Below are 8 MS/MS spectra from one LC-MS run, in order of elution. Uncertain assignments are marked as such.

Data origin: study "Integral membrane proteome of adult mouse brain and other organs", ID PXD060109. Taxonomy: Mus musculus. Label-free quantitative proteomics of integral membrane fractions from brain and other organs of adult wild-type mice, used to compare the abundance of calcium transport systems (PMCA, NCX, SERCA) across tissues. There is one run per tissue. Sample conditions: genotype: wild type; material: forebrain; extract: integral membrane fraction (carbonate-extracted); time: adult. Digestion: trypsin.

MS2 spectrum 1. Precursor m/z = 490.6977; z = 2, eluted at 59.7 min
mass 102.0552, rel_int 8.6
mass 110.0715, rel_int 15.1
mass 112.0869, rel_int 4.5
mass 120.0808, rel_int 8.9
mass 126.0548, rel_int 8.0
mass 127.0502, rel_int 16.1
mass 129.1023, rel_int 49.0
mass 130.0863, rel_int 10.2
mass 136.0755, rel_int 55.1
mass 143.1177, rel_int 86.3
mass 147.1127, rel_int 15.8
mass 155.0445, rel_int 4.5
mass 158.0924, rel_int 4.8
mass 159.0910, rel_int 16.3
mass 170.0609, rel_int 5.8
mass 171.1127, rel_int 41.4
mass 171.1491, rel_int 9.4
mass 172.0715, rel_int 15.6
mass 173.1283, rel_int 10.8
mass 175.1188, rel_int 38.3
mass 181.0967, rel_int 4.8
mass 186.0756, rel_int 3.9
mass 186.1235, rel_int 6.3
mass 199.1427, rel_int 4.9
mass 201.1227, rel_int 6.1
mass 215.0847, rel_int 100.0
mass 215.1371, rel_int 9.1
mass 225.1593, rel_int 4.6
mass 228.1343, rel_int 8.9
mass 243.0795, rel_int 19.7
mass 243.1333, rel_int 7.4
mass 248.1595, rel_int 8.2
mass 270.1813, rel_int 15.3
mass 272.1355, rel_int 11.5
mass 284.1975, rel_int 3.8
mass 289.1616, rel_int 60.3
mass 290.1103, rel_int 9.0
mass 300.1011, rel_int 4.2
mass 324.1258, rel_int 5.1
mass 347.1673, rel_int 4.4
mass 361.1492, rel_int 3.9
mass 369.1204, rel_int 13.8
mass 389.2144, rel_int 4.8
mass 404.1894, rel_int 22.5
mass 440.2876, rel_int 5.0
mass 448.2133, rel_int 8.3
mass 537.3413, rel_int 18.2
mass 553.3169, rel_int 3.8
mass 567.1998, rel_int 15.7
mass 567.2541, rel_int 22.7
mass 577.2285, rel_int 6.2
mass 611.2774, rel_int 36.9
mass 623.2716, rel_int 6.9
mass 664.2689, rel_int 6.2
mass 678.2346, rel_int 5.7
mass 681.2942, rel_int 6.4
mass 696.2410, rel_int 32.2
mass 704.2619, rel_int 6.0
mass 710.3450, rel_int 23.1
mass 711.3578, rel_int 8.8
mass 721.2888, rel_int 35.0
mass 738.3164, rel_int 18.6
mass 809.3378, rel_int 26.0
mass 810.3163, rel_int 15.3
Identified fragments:
y1	175.12
y2	289.16
y3	404.19
y4	567.25
y5	681.29
y6	738.32
b2	243.08
b3	300.10
y1-NH3	158.09
y2-NH3	272.14
y5-NH3	664.27
y6-NH3	721.29
y6-NH3++	361.15
a2	215.08
imm. R-NH3	112.09
imm. Y	136.08
Top hit: C(pyrocam)VGNYDNR, probability 75%
Observed mass: 979.381 Da

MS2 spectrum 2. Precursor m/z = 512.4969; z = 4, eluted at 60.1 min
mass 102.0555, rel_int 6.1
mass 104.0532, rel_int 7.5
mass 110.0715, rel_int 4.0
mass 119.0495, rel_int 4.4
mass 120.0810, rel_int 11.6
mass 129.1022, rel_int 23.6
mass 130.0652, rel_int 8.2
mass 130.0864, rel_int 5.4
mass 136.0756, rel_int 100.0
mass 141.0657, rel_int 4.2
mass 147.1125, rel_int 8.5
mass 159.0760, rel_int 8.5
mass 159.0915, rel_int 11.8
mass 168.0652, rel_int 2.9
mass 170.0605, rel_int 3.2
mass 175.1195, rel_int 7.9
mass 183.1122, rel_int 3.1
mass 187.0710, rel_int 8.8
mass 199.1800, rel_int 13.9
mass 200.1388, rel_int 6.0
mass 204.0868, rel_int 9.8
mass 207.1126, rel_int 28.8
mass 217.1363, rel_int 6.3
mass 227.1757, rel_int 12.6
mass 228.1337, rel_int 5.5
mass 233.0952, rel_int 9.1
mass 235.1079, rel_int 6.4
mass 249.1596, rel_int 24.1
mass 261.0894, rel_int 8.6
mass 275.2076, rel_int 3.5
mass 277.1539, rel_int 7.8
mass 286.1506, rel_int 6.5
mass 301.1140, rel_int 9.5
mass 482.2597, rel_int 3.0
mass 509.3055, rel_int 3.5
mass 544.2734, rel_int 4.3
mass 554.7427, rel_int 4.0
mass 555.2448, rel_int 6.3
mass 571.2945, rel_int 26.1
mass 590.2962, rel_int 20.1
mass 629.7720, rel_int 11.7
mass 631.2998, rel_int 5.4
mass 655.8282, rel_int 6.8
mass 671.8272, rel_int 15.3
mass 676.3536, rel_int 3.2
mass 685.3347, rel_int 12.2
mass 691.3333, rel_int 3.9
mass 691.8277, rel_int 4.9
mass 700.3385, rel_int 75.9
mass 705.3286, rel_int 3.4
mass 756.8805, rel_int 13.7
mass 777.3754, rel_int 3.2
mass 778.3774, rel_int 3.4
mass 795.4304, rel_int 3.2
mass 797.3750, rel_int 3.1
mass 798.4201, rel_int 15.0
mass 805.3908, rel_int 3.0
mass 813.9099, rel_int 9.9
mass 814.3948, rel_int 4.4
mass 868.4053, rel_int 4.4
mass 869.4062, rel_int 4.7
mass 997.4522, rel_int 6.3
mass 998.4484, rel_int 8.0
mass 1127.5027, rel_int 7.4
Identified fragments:
y1	175.12
y7++	482.26
y9++	590.30
y10++	671.83
y11++	700.34
y12++	756.88
y13++	813.91
b2	235.11
y11-H2O++	691.33
y11-NH3++	691.83
y13-NH3++	805.39
a2	207.11
int GE-CO	159.08
int GE	187.07
int NI-CO	200.14
int NI	228.13
int GEN	301.11
imm. E	102.06
imm. F	120.08
imm. Y	136.08
Top hit: AYGENIGYSEK(cam)DRFQGR, probability 35%; AYGENIGYSEKD(cam)RFQGR, probability 35%
Observed mass: 2045.958 Da

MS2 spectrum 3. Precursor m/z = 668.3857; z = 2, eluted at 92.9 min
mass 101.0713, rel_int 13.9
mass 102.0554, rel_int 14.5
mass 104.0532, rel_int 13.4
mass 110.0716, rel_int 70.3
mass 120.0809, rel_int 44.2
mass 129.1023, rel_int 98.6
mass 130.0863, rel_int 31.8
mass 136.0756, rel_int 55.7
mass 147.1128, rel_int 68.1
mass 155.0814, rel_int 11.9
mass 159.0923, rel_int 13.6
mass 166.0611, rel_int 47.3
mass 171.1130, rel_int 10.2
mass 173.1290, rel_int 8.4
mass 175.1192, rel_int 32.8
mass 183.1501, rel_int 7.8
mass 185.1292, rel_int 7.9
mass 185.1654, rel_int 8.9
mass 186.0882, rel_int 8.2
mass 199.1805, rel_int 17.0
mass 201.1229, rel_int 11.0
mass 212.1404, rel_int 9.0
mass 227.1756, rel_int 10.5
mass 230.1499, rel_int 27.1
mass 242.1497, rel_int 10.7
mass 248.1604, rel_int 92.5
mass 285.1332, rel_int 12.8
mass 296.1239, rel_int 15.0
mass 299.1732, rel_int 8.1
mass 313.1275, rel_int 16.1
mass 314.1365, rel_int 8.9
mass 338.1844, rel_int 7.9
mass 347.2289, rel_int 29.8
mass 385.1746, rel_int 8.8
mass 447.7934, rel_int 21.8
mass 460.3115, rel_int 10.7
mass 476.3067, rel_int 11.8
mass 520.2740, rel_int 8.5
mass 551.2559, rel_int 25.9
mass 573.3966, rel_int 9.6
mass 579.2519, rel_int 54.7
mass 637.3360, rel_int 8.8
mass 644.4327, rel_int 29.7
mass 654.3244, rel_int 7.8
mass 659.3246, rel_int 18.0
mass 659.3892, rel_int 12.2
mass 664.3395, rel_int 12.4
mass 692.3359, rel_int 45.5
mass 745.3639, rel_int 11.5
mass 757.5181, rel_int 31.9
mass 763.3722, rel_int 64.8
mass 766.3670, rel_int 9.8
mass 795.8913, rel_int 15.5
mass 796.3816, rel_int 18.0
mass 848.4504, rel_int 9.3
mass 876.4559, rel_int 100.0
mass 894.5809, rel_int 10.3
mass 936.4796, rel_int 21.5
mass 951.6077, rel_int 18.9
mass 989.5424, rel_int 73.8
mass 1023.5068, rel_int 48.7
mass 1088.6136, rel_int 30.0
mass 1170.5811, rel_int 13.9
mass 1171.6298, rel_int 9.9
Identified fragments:
y1	147.11
y2	248.16
y3	347.23
y4	460.31
y5	573.40
y6	644.43
y7	757.52
y8	894.58
y8++	447.79
y9	951.61
y9++	476.31
b3	314.14
b4	385.17
b6	579.25
b7	692.34
b8	763.37
b9	876.46
b10	989.54
b11	1088.61
y1-H2O	129.10
y1-NH3	130.09
y2-H2O	230.15
b3-H2O	296.12
b8-H2O	745.36
a1	102.06
a6	551.26
a7	664.34
int VT-CO	173.13
int LA	185.13
int LL-CO	199.18
int VT	201.12
int LL	227.18
imm. H	110.07
Top hit: ET(-h2o)TAGHLALLVTK, probability 35%; ETT(-h2o)AGHLALLVTK, probability 35%; E(-h2o)TTAGHLALLVTK, probability 20%
Protein's organism: Mus musculus
Observed mass: 1334.757 Da

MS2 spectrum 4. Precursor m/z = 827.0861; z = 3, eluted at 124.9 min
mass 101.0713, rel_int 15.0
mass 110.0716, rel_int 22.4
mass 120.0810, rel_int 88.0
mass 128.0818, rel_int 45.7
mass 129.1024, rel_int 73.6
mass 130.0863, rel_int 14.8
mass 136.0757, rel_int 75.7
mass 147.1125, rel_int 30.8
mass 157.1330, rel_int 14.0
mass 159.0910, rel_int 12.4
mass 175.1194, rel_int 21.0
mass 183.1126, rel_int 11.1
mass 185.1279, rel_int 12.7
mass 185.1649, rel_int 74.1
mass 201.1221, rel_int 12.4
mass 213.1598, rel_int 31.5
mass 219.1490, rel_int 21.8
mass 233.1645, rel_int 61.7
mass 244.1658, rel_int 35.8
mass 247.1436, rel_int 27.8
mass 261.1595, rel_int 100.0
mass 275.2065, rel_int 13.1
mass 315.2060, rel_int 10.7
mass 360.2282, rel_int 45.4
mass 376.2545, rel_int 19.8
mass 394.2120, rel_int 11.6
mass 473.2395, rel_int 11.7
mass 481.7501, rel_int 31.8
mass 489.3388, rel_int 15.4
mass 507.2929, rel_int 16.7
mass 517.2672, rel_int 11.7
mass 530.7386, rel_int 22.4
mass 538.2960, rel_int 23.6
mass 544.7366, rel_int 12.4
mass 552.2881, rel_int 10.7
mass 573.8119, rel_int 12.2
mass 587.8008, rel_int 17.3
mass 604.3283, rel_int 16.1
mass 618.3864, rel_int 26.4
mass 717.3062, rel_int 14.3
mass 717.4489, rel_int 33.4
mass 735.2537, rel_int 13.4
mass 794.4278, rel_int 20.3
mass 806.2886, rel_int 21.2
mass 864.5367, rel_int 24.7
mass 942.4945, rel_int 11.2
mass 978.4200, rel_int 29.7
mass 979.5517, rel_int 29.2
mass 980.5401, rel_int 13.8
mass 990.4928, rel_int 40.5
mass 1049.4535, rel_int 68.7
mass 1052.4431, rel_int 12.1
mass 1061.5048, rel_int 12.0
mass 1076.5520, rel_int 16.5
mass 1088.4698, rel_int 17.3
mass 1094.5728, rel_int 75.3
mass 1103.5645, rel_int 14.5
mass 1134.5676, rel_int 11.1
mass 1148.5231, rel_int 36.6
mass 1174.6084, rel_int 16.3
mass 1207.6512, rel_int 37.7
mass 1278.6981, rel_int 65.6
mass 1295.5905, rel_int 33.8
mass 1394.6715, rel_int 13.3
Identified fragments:
y1	147.11
y2	275.21
y3	376.25
y4	489.34
y5	618.39
y6	717.45
y8	979.55
y9	1094.57
y10	1207.65
y10++	604.33
y11	1278.70
y16++	942.49
b2	213.16
b9	1088.47
b9++	544.74
y1-H2O	129.10
y1-NH3	130.09
y9-H2O	1076.55
b9-H3PO4	990.49
b10-H3PO4	1103.56
b10-H3PO4++	552.29
b11-H3PO4	1174.61
b11-H3PO4++	587.80
a2	185.16
p-H3PO4+++	794.43
int IA-CO	157.13
int IA	185.13
int FV-CO	219.15
int FV	247.14
imm. F	120.08
imm. Y	136.08
Top hit: LVSS(ph)ESKNYIALDDFVELTKK, probability 40%; LVS(ph)SESKNYIALDDFVELTKK, probability 40%; LVSSES(ph)KNYIALDDFVELTKK, probability 15%
Protein's organism: Mus musculus
Observed mass: 2478.236 Da

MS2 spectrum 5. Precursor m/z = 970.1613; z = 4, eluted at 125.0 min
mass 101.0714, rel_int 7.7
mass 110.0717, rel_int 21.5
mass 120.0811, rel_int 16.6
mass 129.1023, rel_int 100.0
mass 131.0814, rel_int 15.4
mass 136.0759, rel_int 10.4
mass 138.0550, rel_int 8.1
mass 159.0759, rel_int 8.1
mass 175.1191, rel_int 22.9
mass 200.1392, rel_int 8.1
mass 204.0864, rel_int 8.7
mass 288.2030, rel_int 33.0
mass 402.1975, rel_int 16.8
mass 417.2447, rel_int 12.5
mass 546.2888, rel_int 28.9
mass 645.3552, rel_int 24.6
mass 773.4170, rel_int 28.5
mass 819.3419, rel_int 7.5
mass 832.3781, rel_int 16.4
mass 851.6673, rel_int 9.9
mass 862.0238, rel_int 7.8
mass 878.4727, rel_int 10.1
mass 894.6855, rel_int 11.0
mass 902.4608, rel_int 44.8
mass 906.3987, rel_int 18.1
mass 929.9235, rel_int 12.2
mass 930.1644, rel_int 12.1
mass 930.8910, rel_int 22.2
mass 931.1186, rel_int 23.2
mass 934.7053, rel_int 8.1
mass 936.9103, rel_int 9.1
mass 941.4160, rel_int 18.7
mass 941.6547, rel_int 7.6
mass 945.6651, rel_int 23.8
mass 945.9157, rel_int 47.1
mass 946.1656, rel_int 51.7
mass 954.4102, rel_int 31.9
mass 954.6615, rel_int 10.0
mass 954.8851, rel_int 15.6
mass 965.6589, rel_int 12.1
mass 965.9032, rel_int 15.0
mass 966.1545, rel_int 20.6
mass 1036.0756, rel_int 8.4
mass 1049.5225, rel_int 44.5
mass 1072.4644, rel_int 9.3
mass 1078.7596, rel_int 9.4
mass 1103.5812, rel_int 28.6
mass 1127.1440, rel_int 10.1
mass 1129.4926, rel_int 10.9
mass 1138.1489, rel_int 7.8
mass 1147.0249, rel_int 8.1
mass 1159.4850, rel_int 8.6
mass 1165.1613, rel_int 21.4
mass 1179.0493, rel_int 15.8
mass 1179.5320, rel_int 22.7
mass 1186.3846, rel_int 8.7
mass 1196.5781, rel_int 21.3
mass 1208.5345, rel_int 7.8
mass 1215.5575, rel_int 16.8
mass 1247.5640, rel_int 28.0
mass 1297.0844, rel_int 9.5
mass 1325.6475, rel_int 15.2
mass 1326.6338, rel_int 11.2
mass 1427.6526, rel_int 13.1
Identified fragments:
y1	175.12
y2	288.20
y3	417.24
y4	546.29
y5	645.36
y6	773.42
y7	902.46
y8	1049.52
y9	1196.58
y10	1325.65
y17++	1129.49
y18++	1179.05
y19++	1247.56
y20++	1297.08
y27+++	1159.49
b2	159.08
b4	402.20
b10	1186.38
b21+++	851.67
b22+++	894.69
y18-CH4SO++	1147.02
y19-CH4SO++	1215.56
b15-H3PO4++	819.34
a2	131.08
p-H3PO4++++	945.67
p-H2O++++	965.66
p-NH3++++	965.90
int AK	200.14
imm. Q	101.07
imm. H	110.07
imm. F	120.08
p-H3PO4++++ isotope	945.92
p-H3PO4++++ 2nd isotope	946.17
p-NH3++++ isotope	966.15
Top hit: SAKDS(ph)DDEEEVVHVDRDHFM(ox)DEFFEQVEEIR, probability 80%; SAKDS(ph)DDEEEVVHVDRDH(ox)FMDEFFEQVEEIR, probability 5%
Protein's organism: Mus musculus
Observed mass: 3876.616 Da

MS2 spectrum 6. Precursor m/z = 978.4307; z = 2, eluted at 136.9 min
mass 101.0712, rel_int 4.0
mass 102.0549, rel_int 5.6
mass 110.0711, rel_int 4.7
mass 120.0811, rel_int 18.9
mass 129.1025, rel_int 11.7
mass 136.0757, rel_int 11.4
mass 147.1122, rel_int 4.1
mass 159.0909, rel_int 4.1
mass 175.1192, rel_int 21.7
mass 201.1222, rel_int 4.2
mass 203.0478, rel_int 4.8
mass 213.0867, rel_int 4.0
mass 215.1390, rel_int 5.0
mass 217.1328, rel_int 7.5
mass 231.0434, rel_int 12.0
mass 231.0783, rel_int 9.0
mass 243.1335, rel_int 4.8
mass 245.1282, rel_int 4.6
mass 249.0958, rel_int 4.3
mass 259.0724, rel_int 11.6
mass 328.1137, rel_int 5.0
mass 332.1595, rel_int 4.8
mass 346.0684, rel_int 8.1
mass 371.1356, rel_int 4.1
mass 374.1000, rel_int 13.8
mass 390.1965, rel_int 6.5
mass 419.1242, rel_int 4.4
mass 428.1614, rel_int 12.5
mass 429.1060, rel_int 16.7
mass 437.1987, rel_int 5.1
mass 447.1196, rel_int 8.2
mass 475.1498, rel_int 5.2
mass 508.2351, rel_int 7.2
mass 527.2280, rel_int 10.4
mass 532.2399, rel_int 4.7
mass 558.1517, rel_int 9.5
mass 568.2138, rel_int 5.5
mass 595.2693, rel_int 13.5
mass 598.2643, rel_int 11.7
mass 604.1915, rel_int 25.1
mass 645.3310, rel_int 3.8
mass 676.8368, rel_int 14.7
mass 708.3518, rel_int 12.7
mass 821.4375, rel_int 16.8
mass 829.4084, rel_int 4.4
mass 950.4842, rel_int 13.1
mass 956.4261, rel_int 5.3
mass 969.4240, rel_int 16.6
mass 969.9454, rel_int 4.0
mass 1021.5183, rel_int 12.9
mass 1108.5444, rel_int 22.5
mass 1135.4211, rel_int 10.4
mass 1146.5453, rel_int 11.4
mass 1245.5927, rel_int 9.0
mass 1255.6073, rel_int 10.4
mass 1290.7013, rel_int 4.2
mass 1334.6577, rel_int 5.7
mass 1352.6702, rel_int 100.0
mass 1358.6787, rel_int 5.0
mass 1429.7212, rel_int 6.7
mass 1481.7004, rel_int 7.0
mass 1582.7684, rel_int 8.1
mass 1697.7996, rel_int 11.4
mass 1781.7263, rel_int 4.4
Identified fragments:
y1	175.12
y3	437.20
y4	508.24
y5	595.27
y6	708.35
y7	821.44
y8	950.48
y9	1021.52
y10	1108.54
y11	1255.61
y12	1352.67
y12++	676.84
y13	1481.70
y14	1582.77
y15	1697.80
b2	259.07
b3	374.10
b4	475.15
b5	604.19
b10	1135.42
b16	1781.73
y12-H2O	1334.66
a2	231.08
p-H2O++	969.42
int LS	201.12
int EL-CO	215.14
int PF-CO	217.13
int EL	243.13
int PF	245.13
int E(-h2o)DT	328.11
int PFS	332.16
int PFSAE	532.24
imm. E	102.05
imm. F	120.08
Top hit: M(ox)E(-h2o)DTEPFSAELLSAMMR, probability 80%; M(ox)ED(-h2o)TEPFSAELLSAMMR, probability 10%
Protein's organism: Mus musculus
Observed mass: 1954.847 Da

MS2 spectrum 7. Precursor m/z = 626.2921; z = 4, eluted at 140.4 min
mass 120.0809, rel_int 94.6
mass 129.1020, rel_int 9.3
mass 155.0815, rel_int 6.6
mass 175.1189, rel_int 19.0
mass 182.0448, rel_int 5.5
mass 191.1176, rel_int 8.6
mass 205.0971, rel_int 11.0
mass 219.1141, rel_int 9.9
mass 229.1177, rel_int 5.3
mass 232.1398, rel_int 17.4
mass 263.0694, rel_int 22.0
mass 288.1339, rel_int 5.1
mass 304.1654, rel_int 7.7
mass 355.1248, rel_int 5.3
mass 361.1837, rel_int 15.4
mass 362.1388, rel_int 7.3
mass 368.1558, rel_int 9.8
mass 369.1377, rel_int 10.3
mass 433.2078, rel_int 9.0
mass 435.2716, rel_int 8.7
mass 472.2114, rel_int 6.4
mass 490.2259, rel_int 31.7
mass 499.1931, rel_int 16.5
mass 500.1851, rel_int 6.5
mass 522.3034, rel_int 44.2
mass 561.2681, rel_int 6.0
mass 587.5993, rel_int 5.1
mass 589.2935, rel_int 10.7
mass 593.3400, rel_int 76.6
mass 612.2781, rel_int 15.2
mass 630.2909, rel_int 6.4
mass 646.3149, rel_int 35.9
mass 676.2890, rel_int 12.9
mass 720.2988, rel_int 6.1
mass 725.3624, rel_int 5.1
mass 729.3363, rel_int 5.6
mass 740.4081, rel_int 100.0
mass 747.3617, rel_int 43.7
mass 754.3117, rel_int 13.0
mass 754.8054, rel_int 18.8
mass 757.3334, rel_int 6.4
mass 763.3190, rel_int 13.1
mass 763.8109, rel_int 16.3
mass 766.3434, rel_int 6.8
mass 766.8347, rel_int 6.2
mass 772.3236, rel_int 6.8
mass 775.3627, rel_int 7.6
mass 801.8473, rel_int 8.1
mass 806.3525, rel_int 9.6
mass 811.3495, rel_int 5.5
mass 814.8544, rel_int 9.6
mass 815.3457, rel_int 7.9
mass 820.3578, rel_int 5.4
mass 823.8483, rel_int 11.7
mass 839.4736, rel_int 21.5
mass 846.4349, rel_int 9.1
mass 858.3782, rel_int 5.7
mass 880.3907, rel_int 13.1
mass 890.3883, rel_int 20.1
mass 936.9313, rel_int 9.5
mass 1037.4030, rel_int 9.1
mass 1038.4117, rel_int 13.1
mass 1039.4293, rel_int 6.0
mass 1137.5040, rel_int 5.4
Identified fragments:
y1	175.12
y2	232.14
y3	361.18
y4	490.23
y5	589.29
y6	646.31
y7	747.36
y8	846.43
y15++	823.85
y16++	880.39
y17++	936.93
b6	630.29
y4-H2O	472.21
y15-H2O++	814.85
y15-NH3++	815.35
b4-H2O	368.16
b4-NH3	369.14
b5-H2O	499.19
b5-NH3	500.19
b6-H2O	612.28
b7-H2O	725.36
int FA-CO	191.12
int FA	219.11
int VE	229.12
imm. F	120.08
Top hit: QAADMILLDDNFASIVTGVEEGR with a calcium ion in place of two protons (+37.947 Da) (unlocalised), probability 90%
Observed mass: 2501.139 Da

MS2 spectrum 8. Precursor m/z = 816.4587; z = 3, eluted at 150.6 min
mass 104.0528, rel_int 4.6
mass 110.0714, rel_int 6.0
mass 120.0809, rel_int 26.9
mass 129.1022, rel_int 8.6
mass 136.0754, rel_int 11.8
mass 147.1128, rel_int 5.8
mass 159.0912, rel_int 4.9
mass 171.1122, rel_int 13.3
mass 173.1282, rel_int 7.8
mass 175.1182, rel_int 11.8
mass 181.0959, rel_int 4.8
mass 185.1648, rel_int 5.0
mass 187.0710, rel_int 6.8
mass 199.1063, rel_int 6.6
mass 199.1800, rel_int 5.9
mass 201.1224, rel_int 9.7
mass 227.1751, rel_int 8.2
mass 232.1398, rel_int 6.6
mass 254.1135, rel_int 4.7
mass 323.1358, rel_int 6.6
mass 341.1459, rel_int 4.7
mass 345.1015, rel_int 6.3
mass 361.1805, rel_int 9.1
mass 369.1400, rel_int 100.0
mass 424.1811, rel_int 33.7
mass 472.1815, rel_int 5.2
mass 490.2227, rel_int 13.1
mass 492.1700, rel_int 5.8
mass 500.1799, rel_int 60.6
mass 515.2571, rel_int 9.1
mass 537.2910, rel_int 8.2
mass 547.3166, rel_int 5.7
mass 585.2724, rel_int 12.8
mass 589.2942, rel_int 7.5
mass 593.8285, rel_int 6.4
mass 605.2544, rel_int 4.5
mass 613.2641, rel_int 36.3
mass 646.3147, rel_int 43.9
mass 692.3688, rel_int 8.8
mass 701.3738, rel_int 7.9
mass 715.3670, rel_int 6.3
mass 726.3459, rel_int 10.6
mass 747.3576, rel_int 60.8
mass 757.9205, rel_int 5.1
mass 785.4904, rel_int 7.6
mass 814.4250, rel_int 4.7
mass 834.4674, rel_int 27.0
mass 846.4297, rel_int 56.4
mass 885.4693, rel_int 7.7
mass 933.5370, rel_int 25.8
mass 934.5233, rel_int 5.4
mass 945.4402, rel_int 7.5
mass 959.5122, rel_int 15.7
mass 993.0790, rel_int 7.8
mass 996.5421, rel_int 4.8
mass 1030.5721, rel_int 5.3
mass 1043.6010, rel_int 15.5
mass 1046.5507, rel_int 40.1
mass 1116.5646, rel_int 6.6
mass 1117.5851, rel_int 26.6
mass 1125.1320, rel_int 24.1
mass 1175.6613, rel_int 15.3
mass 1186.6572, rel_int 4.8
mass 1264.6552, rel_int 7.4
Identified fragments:
y1	175.12
y5	547.32
y8	834.47
y9	933.54
y18++	993.08
y19++	1043.60
y20++	1125.13
y21++	1175.66
b2	199.11
b9++	537.29
b10	1186.66
b10++	593.83
b12++	701.37
b13++	757.92
b2-H2O	181.10
b12-H2O++	692.37
b16-H2O++	885.47
a2	171.11
imm. Y	136.08
Top hit: PTYTNLNRLISQIVSSITASLR, probability 99%
Matched intensity: 23%
Cleavages seen: 11 of 21
Observed mass: 2446.354 Da
Order not fixed by the main ion series: N5-L9, S11-Q12, S15-I17, T18-L21